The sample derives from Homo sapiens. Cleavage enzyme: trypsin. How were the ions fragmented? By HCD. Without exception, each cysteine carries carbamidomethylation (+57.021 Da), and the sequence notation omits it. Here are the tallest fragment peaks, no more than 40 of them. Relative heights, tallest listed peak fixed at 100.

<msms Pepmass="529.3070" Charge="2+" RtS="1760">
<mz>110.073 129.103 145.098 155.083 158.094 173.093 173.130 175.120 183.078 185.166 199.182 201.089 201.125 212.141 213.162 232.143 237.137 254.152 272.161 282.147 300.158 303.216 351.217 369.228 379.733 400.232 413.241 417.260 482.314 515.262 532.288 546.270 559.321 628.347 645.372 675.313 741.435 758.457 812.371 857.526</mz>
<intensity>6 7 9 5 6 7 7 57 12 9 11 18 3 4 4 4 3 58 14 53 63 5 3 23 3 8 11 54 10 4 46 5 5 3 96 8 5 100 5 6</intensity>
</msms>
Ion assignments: y6 at 758.457; y5 at 645.372; b3 at 300.158; y1 at 175.120; y3 at 417.260; b3-H2O at 282.147; y4 at 532.288; b2 at 201.089; a3 at 272.161; b2-H2O at 183.078; b4 at 413.241; int(VI-CO) at 185.166; y3-NH3 at 400.232; a2 at 173.093; int(TV-CO) at 173.130; y7 at 857.526; y1-NH3 at 158.094; y6-NH3 at 741.435; y2 at 303.216; int(VI) at 213.162; y4-NH3 at 515.262; int(TV) at 201.125; y5-NH3 at 628.347; y6++ at 379.733
ID: [Acetyl]-GTVIIDNKR
ID confidence: almost certain, 99%
Elemental formula: C45H80N14O15; Precursor error: +6.3 ppm; Taxon: Homo sapiens